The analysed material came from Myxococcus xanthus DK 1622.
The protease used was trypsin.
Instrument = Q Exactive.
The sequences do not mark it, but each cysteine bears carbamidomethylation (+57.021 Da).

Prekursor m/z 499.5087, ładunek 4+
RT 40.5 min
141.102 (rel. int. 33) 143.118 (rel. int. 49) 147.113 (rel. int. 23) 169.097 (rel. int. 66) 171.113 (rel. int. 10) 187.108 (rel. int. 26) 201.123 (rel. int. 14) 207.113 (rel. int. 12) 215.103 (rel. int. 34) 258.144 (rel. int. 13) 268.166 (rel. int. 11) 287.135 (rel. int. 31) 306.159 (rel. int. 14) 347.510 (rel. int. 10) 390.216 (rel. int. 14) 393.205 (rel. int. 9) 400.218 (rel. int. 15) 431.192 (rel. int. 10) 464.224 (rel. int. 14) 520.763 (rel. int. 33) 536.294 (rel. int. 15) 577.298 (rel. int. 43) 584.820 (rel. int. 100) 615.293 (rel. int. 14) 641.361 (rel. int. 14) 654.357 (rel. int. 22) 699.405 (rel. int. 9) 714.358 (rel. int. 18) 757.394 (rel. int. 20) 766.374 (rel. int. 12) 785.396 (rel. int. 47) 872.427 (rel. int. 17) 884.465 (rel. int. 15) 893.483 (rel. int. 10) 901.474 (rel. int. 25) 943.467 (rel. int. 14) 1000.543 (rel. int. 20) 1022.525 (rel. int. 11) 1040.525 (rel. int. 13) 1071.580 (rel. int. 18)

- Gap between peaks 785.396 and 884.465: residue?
  The difference is 99.069, which corresponds to valine (V), residue mass 99.068.

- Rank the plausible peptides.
  GITRPEMVAPASAHPAFDK
ID confidence: very strong, 98%
Runners-up: none close

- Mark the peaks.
  143.118 a2, 147.113 y1, 171.113 b2, 268.166 int VAP, 347.510 y10+++, 393.205 b7++, 431.192 int PAFD, 464.224 int PASAH, 520.763 y10++, 577.298 y5, 654.357 b6, 714.358 y6, 785.396 b7, 872.427 y8, 884.465 b8, 943.467 y9, 1040.525 y10

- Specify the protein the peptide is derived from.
  Sphingosine-1-phosphate lyase (MXAN_2880, Q1D8D2), residues 189 to 207.

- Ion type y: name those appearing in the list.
  y1, y5, y6, y8, y9 and y10.

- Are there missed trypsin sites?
  None present.